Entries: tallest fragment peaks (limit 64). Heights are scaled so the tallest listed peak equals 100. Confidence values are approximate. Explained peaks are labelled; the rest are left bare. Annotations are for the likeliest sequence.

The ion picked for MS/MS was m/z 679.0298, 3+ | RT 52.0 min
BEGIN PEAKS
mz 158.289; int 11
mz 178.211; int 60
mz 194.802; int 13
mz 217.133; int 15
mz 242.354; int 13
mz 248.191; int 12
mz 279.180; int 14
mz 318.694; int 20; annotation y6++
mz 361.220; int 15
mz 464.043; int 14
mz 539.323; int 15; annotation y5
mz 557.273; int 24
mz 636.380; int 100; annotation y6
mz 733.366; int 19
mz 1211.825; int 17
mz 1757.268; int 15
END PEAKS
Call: EGGTFHQLPFALTPGPPIR, probability 0.60
Neutral mass: 2034.068 Da

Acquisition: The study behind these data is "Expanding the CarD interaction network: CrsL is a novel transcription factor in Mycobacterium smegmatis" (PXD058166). The sample analysed here came from Mycolicibacterium smegmatis. The sample: material: cells; genotype: ApeB-FLAG; treatment: anhydrotetracycline induction; dose: 10 ng/mL anhydrotetracycline; time: exponential phase (6 h); medium: Middlebrook 7H9 with 0.2% glycerol and 0.05% Tween 80; extract: anti-FLAG immunoprecipitation eluate. Protease for the digest: trypsin. Mass spectrometer: Orbitrap Fusion Lumos. Fragmentation method: HCD.